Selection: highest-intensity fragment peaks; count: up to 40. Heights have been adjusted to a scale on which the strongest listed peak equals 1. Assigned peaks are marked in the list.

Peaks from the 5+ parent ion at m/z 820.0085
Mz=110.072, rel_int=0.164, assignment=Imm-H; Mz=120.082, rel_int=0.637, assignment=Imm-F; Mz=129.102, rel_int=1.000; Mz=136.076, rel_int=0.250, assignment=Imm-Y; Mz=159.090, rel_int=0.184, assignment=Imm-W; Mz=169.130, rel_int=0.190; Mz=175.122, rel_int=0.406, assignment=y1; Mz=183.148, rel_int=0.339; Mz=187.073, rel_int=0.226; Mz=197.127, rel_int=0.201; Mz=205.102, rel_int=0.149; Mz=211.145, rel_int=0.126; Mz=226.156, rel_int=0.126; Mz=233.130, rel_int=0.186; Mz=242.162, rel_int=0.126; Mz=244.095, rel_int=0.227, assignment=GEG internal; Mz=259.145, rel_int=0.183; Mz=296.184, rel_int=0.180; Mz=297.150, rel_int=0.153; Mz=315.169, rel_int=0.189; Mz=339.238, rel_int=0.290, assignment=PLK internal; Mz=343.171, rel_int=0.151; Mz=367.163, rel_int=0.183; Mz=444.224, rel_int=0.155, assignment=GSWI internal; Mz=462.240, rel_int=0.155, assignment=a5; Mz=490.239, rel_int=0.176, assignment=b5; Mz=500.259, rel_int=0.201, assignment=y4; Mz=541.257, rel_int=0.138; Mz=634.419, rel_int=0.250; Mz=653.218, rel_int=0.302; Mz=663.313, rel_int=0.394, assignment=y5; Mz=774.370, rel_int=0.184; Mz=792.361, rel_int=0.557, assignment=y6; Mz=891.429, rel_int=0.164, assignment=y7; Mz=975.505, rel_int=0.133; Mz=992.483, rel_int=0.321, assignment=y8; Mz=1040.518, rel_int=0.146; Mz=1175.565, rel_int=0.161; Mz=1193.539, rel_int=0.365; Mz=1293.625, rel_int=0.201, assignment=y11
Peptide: FGEGVPLKPVVKPGSWIGGDHDGNPYVTAETVEYSTHR
Est. probability: 60%
Observed mass: 4095.006 Da

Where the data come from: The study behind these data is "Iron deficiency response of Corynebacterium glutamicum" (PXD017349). Source species: Corynebacterium glutamicum ATCC 13032. Experimental condition: strain: ATCC 13032; genotype: wild type; material: cells; medium: glucose minimal medium; time: late exponential phase; treatment: regular iron; dose: 36 µM iron. Enzyme used for proteolysis: trypsin. Measurements were performed with TripleTOF 6600 as the instrument.